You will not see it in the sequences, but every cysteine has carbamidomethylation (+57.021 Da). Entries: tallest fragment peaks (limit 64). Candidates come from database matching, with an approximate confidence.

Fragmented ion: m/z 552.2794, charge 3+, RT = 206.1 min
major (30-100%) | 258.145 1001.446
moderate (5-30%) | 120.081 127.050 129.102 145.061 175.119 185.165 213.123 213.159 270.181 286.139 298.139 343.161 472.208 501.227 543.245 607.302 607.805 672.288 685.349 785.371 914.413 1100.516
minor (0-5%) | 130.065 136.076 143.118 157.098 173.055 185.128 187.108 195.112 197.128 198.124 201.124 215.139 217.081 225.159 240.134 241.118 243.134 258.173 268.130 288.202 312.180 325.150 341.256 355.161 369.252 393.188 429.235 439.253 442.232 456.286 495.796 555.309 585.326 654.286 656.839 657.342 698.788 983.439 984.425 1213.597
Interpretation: no peptide assigned

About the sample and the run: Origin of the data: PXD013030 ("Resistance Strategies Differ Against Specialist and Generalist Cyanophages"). The peptides result from digestion with trypsin. MS2 spectra: HCD, acquired on Q Exactive.